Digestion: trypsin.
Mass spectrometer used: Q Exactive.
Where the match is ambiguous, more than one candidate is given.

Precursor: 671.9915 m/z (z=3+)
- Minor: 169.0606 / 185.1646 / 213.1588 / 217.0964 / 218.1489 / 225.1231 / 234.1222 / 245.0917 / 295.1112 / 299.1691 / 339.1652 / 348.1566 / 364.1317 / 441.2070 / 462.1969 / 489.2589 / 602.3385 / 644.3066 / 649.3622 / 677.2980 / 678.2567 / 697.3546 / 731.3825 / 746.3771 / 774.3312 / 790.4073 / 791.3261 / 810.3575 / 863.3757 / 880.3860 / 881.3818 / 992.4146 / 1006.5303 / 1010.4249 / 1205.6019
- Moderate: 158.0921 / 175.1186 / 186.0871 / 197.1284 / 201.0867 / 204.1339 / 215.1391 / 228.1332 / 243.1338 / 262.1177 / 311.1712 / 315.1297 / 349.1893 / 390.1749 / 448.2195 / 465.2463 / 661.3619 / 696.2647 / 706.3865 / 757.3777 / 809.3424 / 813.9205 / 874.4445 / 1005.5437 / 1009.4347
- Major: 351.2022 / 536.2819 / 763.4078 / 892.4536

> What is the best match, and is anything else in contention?
NAEFM(ox)SLAEIEGGIANFGK
Confidence: near certain, 99%

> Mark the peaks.
763.4078 y8, 536.2819 y5, 892.4536 y9, 351.2022 y3, 465.2463 y4, 186.0871 b2, 204.1339 y2, 706.3865 y7, 201.0867 int(AE), 215.1391 int(EI-CO), 262.1177 int(NF), 158.0921 a2, 315.1297 b3, 243.1338 int(EI), 874.4445 y9-H2O, 390.1749 int(ANFG), 448.2195 y4-NH3, 1009.4347 b9, 809.3424 b7, 696.2647 b6, 228.1332 int(GGI), 1005.5437 y10, 881.3818 b8 13C, 169.0606 b2-NH3, 462.1969 b4, 880.3860 b8, 649.3622 y6, 348.1566 int(AEF), 678.2567 b6-H2O, 746.3771 y8-NH3, 234.1222 int(NF-CO), 295.1112 int(FM(ox)), 225.1231 int(EI-H2O), 299.1691 int(IAN)

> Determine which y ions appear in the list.
y2, y3, y4, y5, y6, y7, y8, y9 and y10.

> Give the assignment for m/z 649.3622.
m/z: 649.3622 | Ion: y6 | Description: the last 6 residues (IANFGK), charge 1+

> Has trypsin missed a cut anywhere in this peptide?
No missed cleavages.